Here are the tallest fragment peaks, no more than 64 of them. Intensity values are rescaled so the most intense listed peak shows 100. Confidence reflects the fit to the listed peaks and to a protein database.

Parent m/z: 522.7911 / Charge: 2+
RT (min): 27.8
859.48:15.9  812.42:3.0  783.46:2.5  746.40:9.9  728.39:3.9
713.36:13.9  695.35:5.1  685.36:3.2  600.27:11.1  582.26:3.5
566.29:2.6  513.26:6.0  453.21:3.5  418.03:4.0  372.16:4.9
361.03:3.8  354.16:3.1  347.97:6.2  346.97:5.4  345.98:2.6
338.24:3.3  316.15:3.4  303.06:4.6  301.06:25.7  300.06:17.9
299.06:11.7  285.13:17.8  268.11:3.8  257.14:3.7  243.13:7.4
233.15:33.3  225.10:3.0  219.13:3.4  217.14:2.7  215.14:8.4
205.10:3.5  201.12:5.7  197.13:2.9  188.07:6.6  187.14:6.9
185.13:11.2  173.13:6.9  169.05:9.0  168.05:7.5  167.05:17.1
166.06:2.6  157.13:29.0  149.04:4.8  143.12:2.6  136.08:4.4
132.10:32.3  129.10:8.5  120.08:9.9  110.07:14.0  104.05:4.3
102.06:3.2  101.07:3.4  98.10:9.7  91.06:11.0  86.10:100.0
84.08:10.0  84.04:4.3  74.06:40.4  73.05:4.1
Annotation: y1 at 132.10; y2 at 233.15; b2 at 285.13; b3 at 372.16; b5 at 600.27; b6 at 713.36; b7 at 812.42; y2-H2O at 215.14; b3-H2O at 354.16; b6-H2O at 695.35; a2 at 257.14; a6 at 685.36; int VT-CO at 173.13; int VT at 201.12; int HS at 225.10; int EL at 243.13; int SVE at 316.15; T immonium at 74.06; E-H2O immonium at 84.04; L/I immonium at 86.10; E immonium at 102.06; H immonium at 110.07; F immonium at 120.08
Candidate: FHSVELVTL
Match confidence: 99%
Modifications: none | Elemental formula: C49H77N11O14 | Calculated monoisotopic mass: 1043.5651 Da | Precursor mass error: +2.4 ppm | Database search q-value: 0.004 | Precursor neutral mass: 1043.568 Da | Stretches of unproven order: F1-H2, V4-E5

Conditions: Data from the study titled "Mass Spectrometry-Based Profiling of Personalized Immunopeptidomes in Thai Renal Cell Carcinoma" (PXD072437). This sample is of Homo sapiens origin. Sample conditions: material: kidney tumour tissue; clinical group: renal cell carcinoma; extract: HLA class I immunopeptides (W6/32 immunoprecipitation); fraction: 6. Data were acquired on peptides that had not been treated with a protease. Source instrument: Q Exactive HF.